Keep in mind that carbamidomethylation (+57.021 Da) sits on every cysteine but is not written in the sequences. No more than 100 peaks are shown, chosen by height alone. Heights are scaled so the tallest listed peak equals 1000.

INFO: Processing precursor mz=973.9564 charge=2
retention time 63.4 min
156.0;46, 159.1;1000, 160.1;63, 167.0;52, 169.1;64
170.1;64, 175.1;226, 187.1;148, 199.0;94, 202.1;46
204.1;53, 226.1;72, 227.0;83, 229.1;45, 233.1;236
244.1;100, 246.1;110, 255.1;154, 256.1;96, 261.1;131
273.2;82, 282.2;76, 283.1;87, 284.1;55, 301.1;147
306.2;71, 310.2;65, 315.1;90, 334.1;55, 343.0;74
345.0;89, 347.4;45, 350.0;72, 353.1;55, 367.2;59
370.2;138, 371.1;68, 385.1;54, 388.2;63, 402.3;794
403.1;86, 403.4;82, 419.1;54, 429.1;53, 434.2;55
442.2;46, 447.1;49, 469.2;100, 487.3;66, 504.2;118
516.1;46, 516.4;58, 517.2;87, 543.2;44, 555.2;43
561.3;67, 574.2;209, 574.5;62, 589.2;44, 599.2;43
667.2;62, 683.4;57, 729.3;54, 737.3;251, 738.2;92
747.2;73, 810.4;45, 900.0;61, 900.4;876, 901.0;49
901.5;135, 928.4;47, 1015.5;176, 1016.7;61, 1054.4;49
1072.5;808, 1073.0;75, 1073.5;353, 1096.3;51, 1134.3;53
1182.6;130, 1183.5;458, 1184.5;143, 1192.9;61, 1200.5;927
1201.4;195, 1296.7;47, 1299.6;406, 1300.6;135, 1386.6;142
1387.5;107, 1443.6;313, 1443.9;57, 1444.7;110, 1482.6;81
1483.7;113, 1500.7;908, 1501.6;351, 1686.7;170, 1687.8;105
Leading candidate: LFWGGSVQGDYYGDGVAR [0.99]
Modifications: none | Theoretical neutral mass: 1945.8959 Da | Bonds covered: 15 of 17 | Stretches of unproven order: L1-F2, G15-V16
Annotated peaks:
159.1	immonium W
175.1	y1
229.1	y2-NH3
233.1	a2
246.1	y2
261.1	b2
402.3	y4
447.1	b3
487.3	b4-NH3
504.2	b4
517.2	y5
561.3	b5
574.2	y6
737.3	y7
738.2	y7 isotope
900.4	y8
1015.5	y9
1054.4	y10-H2O
1072.5	y10
1183.5	y11-NH3
1184.5	y11-NH3 isotope
1200.5	y11
1201.4	y11 isotope
1299.6	y12
1300.6	y12 isotope
1386.6	y13
1387.5	y13 isotope
1443.6	y14
1482.6	y15-H2O
1483.7	y15-NH3
1500.7	y15
1501.6	y15 isotope
1686.7	y16
1687.8	y16 isotope

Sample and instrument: Protein cleavage by trypsin. Fragmentation method: HCD. Fragments were measured at unit resolution, so match them within 0.5 m/z.